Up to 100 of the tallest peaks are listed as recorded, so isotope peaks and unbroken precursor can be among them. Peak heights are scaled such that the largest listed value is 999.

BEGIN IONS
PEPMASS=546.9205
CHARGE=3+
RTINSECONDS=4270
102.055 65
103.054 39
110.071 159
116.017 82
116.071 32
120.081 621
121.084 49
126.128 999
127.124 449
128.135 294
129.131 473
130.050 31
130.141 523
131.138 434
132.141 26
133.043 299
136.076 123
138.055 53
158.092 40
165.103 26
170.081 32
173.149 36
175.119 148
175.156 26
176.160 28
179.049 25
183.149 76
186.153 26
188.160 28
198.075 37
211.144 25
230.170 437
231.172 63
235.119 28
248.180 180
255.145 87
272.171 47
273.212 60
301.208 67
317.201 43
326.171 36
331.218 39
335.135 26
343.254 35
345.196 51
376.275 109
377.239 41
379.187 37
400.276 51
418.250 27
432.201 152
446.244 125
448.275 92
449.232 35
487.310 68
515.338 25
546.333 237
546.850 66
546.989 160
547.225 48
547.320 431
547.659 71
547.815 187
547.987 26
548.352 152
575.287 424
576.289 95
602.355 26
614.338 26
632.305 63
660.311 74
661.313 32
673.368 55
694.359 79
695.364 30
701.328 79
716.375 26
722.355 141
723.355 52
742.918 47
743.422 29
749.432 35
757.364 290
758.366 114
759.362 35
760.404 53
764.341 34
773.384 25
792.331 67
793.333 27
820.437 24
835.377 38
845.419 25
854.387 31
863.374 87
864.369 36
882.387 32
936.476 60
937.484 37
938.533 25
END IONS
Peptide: [TMT6plex]-SEEFC[Carbamidomethyl]PLDC[Carbamidomethyl]PR (prob. 0.99)
Elemental formula: C66[13C]4H108N17[15N]O23S2 | Theoretical neutral mass: 1637.7381 Da | From protein: Fc gamma binding protein (FCGBP, A0A3Q2I7S8) | Precursor neutral mass: 1637.740 Da | Residues whose order the peaks leave open: L7-D8
Fragment ions:
  175.119 y1
  272.171 y2
  432.201 y3
  660.311 y5
  757.364 y6
  379.187 y6(2+)
  317.201 b1
  446.244 b2
  575.287 b3
  722.355 b4
  882.387 b5
  158.092 y1-NH3
  255.145 y2-NH3
  418.250 a2
  694.359 a4
  854.387 a5
  326.171 PLD internal
  102.055 Imm-E
  120.081 Imm-F
  133.043 Imm-C(cam)
  230.170 tag ion
  126.128 reporter ion
  127.124 reporter ion
  128.135 reporter ion
  129.131 reporter ion
  130.141 reporter ion
  131.138 reporter ion
  121.084 Imm-F M+1
  132.141 reporter ion M+1
  231.172 tag ion M+1
  576.289 b3 M+1
  661.313 y5 M+1
  695.364 a4 M+1
  723.355 b4 M+1
  758.366 y6 M+1
  759.362 y6 M+2

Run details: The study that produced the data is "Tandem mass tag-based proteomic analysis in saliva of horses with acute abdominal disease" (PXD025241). This one is from Equus caballus. Recorded for this sample: material: saliva; mixed conditions: acute abdominal disease and healthy horses with pooled internal standard. Digestion protease: trypsin. Acquisition was done on Q Exactive Plus.